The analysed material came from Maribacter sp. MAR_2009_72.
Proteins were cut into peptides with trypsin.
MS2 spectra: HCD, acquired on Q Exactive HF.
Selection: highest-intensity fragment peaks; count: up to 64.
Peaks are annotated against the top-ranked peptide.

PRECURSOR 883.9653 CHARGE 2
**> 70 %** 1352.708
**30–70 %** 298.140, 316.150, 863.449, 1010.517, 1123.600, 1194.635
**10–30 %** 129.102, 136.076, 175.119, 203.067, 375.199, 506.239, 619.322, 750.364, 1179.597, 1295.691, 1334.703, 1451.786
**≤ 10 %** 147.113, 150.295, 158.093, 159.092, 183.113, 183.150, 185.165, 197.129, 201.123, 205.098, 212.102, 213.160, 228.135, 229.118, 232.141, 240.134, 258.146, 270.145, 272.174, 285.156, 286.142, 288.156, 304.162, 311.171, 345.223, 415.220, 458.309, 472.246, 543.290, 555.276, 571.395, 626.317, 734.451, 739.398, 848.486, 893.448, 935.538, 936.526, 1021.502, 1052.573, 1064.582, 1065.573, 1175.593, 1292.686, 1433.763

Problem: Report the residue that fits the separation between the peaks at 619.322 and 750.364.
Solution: The residue mass of methionine (M) is 131.040, which matches the gap of 131.042.

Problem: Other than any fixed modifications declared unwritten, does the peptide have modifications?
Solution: No, nothing to report.

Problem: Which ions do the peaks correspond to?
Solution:
mz,ion
1352.708,y12
298.140,b3-H2O
1010.517,y8
1123.600,y9
316.150,b3
1194.635,y10
863.449,y7
750.364,y6
175.119,y1
506.239,y4
1295.691,y11
1334.703,y12-H2O
1451.786,y13
619.322,y5
375.199,y3
203.067,b2
201.123,int(SL)
626.317,b7-H2O
1433.763,y13-H2O
185.165,int(LV-CO)
555.276,b6-H2O
739.398,b8-H2O
304.162,y2
240.134,int(VGT-H2O)
415.220,b4
472.246,b5
213.160,int(LV)
158.093,y1-NH3
183.113,int(SL-H2O)
288.156,a3
258.146,int(VGT)

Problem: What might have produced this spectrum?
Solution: DSLVGTALFLMLMAER
Confidence: 99%

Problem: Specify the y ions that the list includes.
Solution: y1, y2, y3, y4, y5, y6, y7, y8, y9, y10, y11, y12 and y13.

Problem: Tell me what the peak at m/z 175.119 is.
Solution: The ion observed at m/z 175.119 is y1. It represents the last residue (R), charge 1+.